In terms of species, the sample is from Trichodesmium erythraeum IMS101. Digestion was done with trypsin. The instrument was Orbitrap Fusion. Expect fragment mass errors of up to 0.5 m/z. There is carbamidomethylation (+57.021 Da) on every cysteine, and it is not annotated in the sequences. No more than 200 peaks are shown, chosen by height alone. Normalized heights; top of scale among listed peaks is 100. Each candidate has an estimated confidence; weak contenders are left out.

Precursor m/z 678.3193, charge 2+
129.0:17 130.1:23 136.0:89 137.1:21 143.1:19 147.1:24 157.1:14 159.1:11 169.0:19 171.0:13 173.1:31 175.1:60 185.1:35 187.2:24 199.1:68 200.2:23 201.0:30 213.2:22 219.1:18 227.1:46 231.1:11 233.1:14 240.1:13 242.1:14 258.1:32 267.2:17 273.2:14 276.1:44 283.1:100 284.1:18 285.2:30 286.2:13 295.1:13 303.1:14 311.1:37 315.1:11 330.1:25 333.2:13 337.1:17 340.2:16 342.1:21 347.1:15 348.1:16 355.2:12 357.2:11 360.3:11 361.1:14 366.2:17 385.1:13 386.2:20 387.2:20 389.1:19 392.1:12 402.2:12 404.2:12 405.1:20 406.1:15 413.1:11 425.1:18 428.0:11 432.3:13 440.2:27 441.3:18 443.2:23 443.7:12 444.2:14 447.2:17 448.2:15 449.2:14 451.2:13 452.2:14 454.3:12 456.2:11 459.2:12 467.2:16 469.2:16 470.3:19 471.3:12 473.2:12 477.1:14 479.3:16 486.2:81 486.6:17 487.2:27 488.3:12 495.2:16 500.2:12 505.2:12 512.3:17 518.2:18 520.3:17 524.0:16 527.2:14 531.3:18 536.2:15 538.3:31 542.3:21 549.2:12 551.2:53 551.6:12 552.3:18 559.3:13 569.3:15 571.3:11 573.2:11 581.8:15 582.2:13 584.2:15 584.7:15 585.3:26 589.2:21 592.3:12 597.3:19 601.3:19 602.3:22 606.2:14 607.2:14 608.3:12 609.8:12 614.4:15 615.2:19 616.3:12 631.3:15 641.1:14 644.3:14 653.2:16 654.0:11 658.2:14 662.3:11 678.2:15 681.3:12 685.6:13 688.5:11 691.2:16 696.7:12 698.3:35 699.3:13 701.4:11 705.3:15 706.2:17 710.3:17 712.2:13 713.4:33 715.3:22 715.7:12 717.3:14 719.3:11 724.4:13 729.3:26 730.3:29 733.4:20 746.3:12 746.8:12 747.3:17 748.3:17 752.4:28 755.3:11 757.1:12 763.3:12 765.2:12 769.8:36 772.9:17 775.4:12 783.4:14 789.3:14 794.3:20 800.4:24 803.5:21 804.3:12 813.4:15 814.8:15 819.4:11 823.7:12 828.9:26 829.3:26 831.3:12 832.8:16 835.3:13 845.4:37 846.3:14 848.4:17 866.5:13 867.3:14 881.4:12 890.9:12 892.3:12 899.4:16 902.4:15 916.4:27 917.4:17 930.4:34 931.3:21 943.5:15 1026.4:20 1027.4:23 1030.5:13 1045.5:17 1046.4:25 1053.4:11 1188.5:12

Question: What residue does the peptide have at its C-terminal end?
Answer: K = lysine.

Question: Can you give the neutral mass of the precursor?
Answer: Using (m/z − 1.00728) × 2, the mass is 1354.624 Da.

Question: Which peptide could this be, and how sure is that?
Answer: FYEAFFFQEK
Posterior probability: 99%

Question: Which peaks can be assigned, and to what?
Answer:
y1-H2O 129.0
immonium Y 136.0
y1 147.1
y2-H2O 258.1
y2 276.1
a2 283.1
b2 311.1
y3 404.2
b3 440.2
y4 551.2
b5 658.2
y5 698.3
y5 iso1 699.3
y6 845.4
y6 iso1 846.3
y7 916.4
y7 iso1 917.4
y8 1045.5

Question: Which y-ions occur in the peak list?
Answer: y1, y2, y3, y4, y5, y6, y7 and y8.

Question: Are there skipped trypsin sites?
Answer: No site was missed.

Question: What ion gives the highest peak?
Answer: That's a2 at m/z 283.1, in other words the first 2 residues (FY), charge 1+, minus CO.